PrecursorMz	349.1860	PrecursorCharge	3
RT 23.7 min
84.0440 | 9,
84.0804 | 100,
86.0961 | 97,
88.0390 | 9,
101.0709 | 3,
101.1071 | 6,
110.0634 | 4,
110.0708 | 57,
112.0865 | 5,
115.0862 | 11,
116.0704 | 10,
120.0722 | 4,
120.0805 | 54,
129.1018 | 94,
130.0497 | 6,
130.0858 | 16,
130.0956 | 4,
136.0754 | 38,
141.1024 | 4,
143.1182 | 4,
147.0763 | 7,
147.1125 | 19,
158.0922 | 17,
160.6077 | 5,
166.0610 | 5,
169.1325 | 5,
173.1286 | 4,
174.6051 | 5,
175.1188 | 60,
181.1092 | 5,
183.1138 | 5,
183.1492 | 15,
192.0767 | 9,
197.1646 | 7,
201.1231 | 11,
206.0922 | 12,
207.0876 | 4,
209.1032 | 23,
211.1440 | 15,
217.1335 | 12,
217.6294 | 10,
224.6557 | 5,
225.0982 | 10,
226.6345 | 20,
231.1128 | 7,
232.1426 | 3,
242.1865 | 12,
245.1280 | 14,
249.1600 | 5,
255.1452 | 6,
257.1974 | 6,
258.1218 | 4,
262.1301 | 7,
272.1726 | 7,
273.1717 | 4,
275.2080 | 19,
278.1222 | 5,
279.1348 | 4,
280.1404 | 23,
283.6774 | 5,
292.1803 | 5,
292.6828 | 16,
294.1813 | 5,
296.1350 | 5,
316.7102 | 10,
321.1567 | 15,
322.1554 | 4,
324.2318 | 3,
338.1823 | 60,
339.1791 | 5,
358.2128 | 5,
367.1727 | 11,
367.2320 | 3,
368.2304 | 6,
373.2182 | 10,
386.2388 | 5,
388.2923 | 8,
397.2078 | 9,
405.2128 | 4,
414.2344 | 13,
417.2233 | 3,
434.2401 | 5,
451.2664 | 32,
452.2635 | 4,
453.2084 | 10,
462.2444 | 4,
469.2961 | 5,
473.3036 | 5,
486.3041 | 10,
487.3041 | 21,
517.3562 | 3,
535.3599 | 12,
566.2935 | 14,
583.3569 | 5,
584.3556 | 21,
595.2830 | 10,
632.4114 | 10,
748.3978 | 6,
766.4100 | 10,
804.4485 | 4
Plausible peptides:
1. AAHSLDLYR (secure, 98%)
Chemical formula: C46H72N14O14 | Error: +0.9 ppm | Backbone bonds with an ion: 6 of 8 | Protein match: Integral membrane protein, putative (TGME49_266800, A0A125YL81)
Explained peaks:
175.1188: y_1+
338.1823: y_2+
451.2664: y_3+
566.2935: y_4+
766.4100: y_6+
280.1404: b_3+
367.1727: b_4+
595.2830: b_6+
158.0922: y_1-NH3+
321.1567: y_2-NH3+
434.2401: y_3-NH3+
748.3978: y_6-H2O+
262.1301: b_3-H2O+
462.2444: b_5-H2O+
115.0862: a_2+
339.1791: a_4+
278.1222: int AHS-H2O
296.1350: int AHS
453.2084: int HSLD
86.0961: imm. L/I
88.0390: imm. D
110.0708: imm. H
112.0865: imm. R-NH3
136.0754: imm. Y
Probable co-eluting peptide: KIGDPFLKK, charge 3, m/z 349.22; its peaks: y_1+ 147.1125, b_2+ 242.1865, y_2+ 275.2080, y_3+ 388.2923, b_4+ 414.2344, y_4+ 535.3599, y_5+ 632.4114

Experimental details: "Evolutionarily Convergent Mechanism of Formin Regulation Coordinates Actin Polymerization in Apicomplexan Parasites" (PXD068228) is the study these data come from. Species: Toxoplasma gondii ME49. Bead-bound proteins boiled in reducing buffer, partly separated on 12% Bis-Tris gel, Coomassie-stained, excised, reduced, alkylated, trypsin-digested in gel; 2 h C18 nanoLC on Orbitrap Eclipse, data-dependent HCD MS2. Conditions of this sample: strain: ME49; extract: in-gel tryptic digest. Proteolysis was carried out with trypsin. For these measurements the instrument was Orbitrap Eclipse.